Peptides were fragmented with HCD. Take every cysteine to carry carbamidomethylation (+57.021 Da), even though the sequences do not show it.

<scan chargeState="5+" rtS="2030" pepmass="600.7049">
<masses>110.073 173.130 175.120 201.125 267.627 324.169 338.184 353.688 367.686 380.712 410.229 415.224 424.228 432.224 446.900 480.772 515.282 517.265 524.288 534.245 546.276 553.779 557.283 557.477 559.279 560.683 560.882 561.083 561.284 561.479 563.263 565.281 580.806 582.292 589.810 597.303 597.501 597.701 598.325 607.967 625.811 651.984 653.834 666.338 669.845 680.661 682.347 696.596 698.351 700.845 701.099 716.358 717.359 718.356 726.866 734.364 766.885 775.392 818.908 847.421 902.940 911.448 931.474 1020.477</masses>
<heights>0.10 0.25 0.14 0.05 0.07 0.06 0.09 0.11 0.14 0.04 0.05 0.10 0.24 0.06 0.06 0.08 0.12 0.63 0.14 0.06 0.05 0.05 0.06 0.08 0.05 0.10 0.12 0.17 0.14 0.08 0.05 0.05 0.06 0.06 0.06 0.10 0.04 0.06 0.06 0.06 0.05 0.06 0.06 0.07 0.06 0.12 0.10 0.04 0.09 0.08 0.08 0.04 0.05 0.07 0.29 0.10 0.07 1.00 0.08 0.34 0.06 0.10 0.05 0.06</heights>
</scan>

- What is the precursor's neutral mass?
  A neutral mass of 2998.488 Da follows from (m/z − 1.00728) × 5.

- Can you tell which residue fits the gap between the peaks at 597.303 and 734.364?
  Between the peaks lies a gap of 137.061, matching histidine (H), for which the residue mass is 137.059.

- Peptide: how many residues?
  29 residues in total.

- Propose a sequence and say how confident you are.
  TVHTGTHLLSMQGSPGGHNRPGTLMAADR - 0.99

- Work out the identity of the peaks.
  175.120  y1
432.224  y4
563.263  y5
931.474  y9
669.845  y12++
446.900  y12+++
698.351  y13++
726.866  y14++
775.392  y15++
517.265  y15+++
818.908  y16++
546.276  y16+++
847.421  y17++
565.281  y17+++
911.448  y18++
607.967  y18+++
680.661  y20+++
718.356  y21+++
560.683  y27^5
201.125  b2
338.184  b3
597.303  b6
734.364  b7
367.686  b7++
424.228  b8++
480.772  b9++
524.288  b10++
589.810  b11++
653.834  b12++
682.347  b13++
766.885  y15-NH3++
902.940  y18-NH3++
716.358  b7-H2O
415.224  b8-H2O++
515.282  b10-H2O++
580.806  b11-H2O++
173.130  a2
110.073  immonium H
560.882  y27^5 isotope
561.083  y27^5 2nd isotope
561.284  y27^5 3rd isotope